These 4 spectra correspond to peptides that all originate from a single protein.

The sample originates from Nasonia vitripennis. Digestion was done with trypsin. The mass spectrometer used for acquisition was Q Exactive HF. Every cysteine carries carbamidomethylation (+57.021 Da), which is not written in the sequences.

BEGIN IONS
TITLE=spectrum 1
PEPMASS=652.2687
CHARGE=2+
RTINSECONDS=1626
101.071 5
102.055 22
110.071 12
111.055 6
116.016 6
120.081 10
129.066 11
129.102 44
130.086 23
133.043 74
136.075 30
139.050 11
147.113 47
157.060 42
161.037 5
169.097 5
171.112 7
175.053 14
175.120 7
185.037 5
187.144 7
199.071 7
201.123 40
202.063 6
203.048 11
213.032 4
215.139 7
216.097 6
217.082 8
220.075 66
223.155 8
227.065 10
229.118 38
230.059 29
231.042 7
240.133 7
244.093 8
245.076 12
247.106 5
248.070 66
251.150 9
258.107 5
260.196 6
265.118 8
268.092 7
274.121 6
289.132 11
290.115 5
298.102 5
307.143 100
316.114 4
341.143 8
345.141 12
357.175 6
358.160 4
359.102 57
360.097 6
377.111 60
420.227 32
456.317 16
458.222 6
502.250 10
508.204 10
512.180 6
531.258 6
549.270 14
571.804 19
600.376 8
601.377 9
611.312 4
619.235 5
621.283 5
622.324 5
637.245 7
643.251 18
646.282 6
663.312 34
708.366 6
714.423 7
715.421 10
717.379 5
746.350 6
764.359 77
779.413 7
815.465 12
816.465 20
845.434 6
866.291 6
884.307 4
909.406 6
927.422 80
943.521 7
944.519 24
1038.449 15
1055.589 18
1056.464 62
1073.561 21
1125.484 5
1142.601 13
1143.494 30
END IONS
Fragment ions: immonium E = 102.055, y1-H2O = 129.102, y1-NH3 = 130.086, a1 = 133.043, immonium Y = 136.075, y1 = 147.113, int SE-H2O = 199.071, int TN = 216.097, int SE = 217.082, a2 = 220.075, b2-H2O = 230.059, int NE = 244.093, int YT-H2O = 247.106, b2 = 248.070, int YT = 265.118, int IC = 274.121, y2-H2O = 289.132, y2-NH3 = 290.115, y2 = 307.143, int TNE = 345.141, int NEI = 357.175, b3-H2O = 359.102, b3 = 377.111, y3 = 420.227, int TNEI = 458.222, int EYTN = 508.204, y4-H2O = 531.258, y4 = 549.270, y5-NH3 = 646.282, y5 = 663.312, y6-H2O = 746.350, y6 = 764.359, b7-H2O = 866.291, b7 = 884.307, y7-H2O = 909.406, y7 = 927.422, y8-H2O = 1038.449, y8 = 1056.464, y9-H2O = 1125.484, y9 = 1143.494
Match: CSEYTNEICK
Conf.: secure, 99%
Probably mixed in: VEEGATNGSPVIK [z=2] - b2 = 229.118, y2 = 260.196, b3 = 358.160, y4 = 456.317, y8 = 815.465, y10 = 943.521

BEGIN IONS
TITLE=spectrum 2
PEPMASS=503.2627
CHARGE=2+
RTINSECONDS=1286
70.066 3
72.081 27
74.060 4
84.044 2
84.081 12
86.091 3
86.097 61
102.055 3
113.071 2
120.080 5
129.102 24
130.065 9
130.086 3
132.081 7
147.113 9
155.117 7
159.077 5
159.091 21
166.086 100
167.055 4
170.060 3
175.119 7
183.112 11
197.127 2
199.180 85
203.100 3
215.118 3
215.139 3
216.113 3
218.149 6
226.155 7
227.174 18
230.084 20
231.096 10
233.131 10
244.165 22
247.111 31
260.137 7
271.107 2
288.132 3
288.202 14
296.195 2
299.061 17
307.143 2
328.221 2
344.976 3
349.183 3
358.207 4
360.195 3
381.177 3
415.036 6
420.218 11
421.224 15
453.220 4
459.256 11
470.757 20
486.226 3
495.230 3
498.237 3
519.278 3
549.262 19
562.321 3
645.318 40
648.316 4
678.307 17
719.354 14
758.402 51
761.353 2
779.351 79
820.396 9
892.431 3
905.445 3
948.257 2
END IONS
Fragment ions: immonium T = 74.060, immonium E-H2O = 84.044, immonium L/I = 86.097, immonium E = 102.055, y1 = 175.119, a2 = 199.180, b2 = 227.174, b3 = 328.221, y3 = 349.183, y7-H2O++ = 381.177, y4 = 420.218, y5 = 549.262, y6 = 678.307, y7 = 779.351, y8 = 892.431
Match: LITEEASSR
Conf.: secure, 98%
Probably mixed in: VM[Oxidation]LGETNPK [z=2] - y1 = 147.113, y2 = 244.165, b2 = 247.111, y3 = 358.207, b3 = 360.195, y4 = 459.256, y6 = 645.318, y7 = 758.402, b7 = 761.353

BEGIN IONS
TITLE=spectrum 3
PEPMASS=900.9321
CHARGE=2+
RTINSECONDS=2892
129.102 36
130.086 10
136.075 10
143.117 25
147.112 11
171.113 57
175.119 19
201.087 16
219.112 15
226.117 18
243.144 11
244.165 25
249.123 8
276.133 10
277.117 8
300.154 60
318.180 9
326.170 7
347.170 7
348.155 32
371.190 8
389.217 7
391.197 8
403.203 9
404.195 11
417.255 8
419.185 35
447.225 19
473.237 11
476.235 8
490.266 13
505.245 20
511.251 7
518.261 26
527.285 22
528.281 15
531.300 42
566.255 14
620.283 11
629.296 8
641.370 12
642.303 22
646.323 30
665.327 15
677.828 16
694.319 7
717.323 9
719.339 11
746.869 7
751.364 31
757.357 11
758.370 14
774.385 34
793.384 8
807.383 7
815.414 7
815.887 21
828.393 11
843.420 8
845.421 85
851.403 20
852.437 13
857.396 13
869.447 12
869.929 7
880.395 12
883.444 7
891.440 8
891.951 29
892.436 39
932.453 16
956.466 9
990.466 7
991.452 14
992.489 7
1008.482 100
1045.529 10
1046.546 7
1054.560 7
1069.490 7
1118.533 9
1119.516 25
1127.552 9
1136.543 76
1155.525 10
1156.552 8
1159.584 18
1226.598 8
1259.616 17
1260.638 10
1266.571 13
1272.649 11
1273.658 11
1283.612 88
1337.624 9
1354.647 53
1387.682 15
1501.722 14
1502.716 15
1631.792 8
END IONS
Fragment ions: y1-H2O = 129.102, y1-NH3 = 130.086, immonium Y = 136.075, a2 = 143.117, y1 = 147.112, b2 = 171.113, int AE = 201.087, int FA = 219.112, int EF-CO = 249.123, int FQ = 276.133, int EF = 277.117, b3 = 300.154, int AFQ = 347.170, int AEF = 348.155, y3 = 417.255, b4 = 447.225, a5 = 490.266, b5 = 518.261, y4 = 531.300, y5-NH3 = 629.296, y10++ = 642.303, y5 = 646.323, b6 = 665.327, y11++ = 677.828, y12++ = 751.364, y6-NH3 = 757.357, y6 = 774.385, b7 = 793.384, y13++ = 815.887, y7-NH3 = 828.393, y7 = 845.421, y14++ = 851.403, y8-H2O = 990.466, y8-NH3 = 991.452, y8 = 1008.482, y9-H2O = 1118.533, y9-NH3 = 1119.516, y9 = 1136.543, y10-NH3 = 1266.571, y10 = 1283.612, y11-NH3 = 1337.624, y11 = 1354.647, y12 = 1501.722, y12 isotope = 1502.716
Match: VAEFAFQYAQDNNRK
Conf.: probable, 90%

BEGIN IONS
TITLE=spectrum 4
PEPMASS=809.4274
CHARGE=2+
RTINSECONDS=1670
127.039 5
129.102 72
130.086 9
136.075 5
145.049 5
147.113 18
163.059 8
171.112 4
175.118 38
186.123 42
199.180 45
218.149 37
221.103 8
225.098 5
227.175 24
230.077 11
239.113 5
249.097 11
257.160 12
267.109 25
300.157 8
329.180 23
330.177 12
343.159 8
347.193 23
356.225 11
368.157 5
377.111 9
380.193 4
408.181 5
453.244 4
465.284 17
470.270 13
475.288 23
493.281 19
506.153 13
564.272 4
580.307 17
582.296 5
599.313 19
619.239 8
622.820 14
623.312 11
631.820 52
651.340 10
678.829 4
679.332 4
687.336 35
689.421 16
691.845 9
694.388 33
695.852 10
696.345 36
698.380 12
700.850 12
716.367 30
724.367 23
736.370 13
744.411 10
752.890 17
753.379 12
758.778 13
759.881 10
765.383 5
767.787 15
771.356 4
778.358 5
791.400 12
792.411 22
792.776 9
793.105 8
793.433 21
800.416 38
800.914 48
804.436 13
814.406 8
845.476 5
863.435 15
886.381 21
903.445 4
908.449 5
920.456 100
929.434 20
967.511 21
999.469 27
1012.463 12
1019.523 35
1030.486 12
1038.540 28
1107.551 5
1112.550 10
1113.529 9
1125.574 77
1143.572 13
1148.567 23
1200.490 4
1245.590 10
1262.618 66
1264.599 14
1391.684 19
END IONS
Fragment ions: y1-H2O = 129.102, y1-NH3 = 130.086, immonium Y = 136.075, y1 = 147.113, a2 = 199.180, y2 = 218.149, int HS = 225.098, b2 = 227.175, int EH-CO = 239.113, int EH-H2O = 249.097, int EH = 267.109, y3-H2O = 329.180, y3 = 347.193, b3 = 356.225, int IEH = 380.193, a4 = 465.284, y4 = 475.288, b4 = 493.281, b5 = 580.307, y11-H2O++ = 622.820, y11-NH3++ = 623.312, y11++ = 631.820, b6 = 651.340, y12-H2O++ = 687.336, y6 = 689.421, b12-H2O++ = 691.845, y12++ = 696.345, b12++ = 700.850, b13++ = 736.370, y13++ = 752.890, parent-H2O++ = 800.416, parent-NH3++ = 800.914, y7 = 804.436, b7 = 814.406, b8 = 929.434, y8 = 967.511, b9-H2O = 1012.463, b9 = 1030.486, y9 = 1038.540, y10-H2O = 1107.551, y10 = 1125.574, b10 = 1143.572, y11-NH3 = 1245.590, y11 = 1262.618, y12 = 1391.684
Match: IIEHSAYDTIKEAK
Conf.: secure, 99%

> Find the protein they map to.
Isocitrate dehydrogenase [NAD] subunit, mitochondrial (100115212, A0A7M7Q8T7).

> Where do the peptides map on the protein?
LITEEASSR (179-187), VAEFAFQYAQDNNRK (188-202), IIEHSAYDTIKEAK (334-347), CSEYTNEICK (359-368).

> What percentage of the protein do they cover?
They cover 13% of the protein, 48 of its 375 residues.